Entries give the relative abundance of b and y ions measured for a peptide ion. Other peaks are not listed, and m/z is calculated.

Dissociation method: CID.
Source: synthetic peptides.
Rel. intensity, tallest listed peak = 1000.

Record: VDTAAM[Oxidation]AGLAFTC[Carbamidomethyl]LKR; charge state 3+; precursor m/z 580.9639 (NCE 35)
175.119 : 6 y1
215.103 : 52 b2
288.668 : 10 y4++
303.214 : 4 y2
316.150 : 31 b3
339.192 : 5 y5++
387.187 : 18 b4
412.726 : 11 y6++
416.298 : 5 y3
448.245 : 14 y7++
458.225 : 15 b5
533.297 : 52 y9++
568.816 : 69 y10++
576.329 : 1 y4
605.260 : 6 b6
642.334 : 119 y11++
676.297 : 7 b7
677.376 : 5 y5
677.852 : 764 y12++
713.371 : 349 y13++
733.319 : 9 b8
763.895 : 1000 y14++
783.886 : 6 b15++
821.408 : 271 y15++
824.445 : 10 y6
846.403 : 2 b9
895.482 : 4 y7
917.440 : 2 b10
1008.566 : 2 y8
1064.508 : 1 b11
1065.587 : 2 y9
1136.625 : 1 y10
1354.697 : 1 y12
1438.671 : 1 b14

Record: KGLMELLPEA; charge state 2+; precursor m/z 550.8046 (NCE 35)
186.124 : 1 b2
219.098 : 10 y2
280.149 : 1 b5++
299.208 : 6 b3
316.150 : 626 y3
393.233 : 7 b7++
429.234 : 60 y4
430.248 : 29 b4
441.760 : 51 b8++
506.281 : 218 b9++
542.318 : 60 y5
559.291 : 12 b5
671.361 : 12 y6
672.375 : 76 b6
785.459 : 1000 b7
802.401 : 3 y7
882.512 : 17 b8
915.486 : 1 y8
972.507 : 1 y9
1011.554 : 31 b9

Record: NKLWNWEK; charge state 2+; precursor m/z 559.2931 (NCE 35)
243.145 : 197 b2
276.155 : 36 y2
328.679 : 7 b5++
356.229 : 285 b3
381.682 : 3 y5++
421.719 : 5 b6++
438.224 : 6 y6++
462.235 : 77 y3
486.240 : 8 b7++
502.272 : 203 y7++
542.309 : 292 b4
576.278 : 167 y4
656.352 : 21 b5
762.357 : 1000 y5
842.431 : 35 b6
875.441 : 958 y6
971.473 : 110 b7